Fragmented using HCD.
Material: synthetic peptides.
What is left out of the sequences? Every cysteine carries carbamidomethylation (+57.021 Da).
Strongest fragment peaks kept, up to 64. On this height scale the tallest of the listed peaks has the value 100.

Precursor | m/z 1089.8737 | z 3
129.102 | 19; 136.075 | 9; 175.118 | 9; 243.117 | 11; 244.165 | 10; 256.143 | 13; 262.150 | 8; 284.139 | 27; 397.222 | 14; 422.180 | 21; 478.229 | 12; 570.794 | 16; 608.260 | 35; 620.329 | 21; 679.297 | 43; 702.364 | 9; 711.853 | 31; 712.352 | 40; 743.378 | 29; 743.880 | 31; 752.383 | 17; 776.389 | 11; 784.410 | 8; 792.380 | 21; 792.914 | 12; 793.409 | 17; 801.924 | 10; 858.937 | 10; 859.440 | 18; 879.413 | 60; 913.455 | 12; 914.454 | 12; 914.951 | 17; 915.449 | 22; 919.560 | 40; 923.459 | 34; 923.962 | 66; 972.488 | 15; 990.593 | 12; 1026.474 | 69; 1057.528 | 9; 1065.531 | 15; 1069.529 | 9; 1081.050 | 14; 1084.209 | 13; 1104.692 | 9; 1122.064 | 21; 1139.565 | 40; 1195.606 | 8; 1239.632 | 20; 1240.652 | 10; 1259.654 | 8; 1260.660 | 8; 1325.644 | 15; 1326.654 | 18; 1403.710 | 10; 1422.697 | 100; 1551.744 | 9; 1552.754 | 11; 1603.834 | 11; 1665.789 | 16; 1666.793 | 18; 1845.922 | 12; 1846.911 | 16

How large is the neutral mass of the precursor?
3266.599 Da, where the mass equals 3 times (m/z − 1.00728).

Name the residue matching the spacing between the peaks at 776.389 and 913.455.
The gap equals 137.066 and corresponds to histidine (H), which has a residue mass of 137.059.

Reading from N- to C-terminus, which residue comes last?
Residue: arginine (R).

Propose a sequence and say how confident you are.
1. DYKAANIHINVYTVNEPWLFSLAWCSR | 99%

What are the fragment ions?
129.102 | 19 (none); 136.075 | 9 (imm. Y); 175.118 | 9 (y1+); 243.117 | 11 (none); 244.165 | 10 (none); 256.143 | 13 (internal PW-CO); 262.150 | 8 (y2+); 284.139 | 27 (internal PW); 397.222 | 14 (internal PWL); 422.180 | 21 (y3+); 478.229 | 12 (b4+); 570.794 | 16 (b10++); 608.260 | 35 (y4+); 620.329 | 21 (b11++); 679.297 | 43 (y5+); 702.364 | 9 (none); 711.853 | 31 (y11++); 712.352 | 40 (y11++ isotope); 743.378 | 29 (b13-H2O++); 743.880 | 31 (b13-H2O++ isotope); 752.383 | 17 (b13++); 776.389 | 11 (b7+); 784.410 | 8 (none); 792.380 | 21 (y6+); 792.914 | 12 (b14-H2O++); 793.409 | 17 (b14-NH3++); 801.924 | 10 (b14++); 858.937 | 10 (b15++); 859.440 | 18 (b15++ isotope); 879.413 | 60 (y7+); 913.455 | 12 (b8+); 914.454 | 12 (b16-H2O++); 914.951 | 17 (b16-NH3++); 915.449 | 22 (b16-NH3++ isotope); 919.560 | 40 (none); 923.459 | 34 (b16++); 923.962 | 66 (b16++ isotope); 972.488 | 15 (none); 990.593 | 12 (none); 1026.474 | 69 (y8+); 1057.528 | 9 (none); 1065.531 | 15 (none); 1069.529 | 9 (none); 1081.050 | 14 (none); 1084.209 | 13 (none); 1104.692 | 9 (none); 1122.064 | 21 (none); 1139.565 | 40 (y9+); 1195.606 | 8 (none); 1239.632 | 20 (none); 1240.652 | 10 (none); 1259.654 | 8 (none); 1260.660 | 8 (none); 1325.644 | 15 (y10+); 1326.654 | 18 (y10+ isotope); 1403.710 | 10 (none); 1422.697 | 100 (y11+); 1551.744 | 9 (y12+); 1552.754 | 11 (y12+ isotope); 1603.834 | 11 (none); 1665.789 | 16 (y13+); 1666.793 | 18 (y13+ isotope); 1845.922 | 12 (b16+); 1846.911 | 16 (b16+ isotope)

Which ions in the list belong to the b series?
b4, b7, b8, b10, b11, b13, b14, b15 and b16.

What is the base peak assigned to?
m/z 1422.697, ion y11+, the last 11 residues (PWLFSLAWCSR), charge 1+.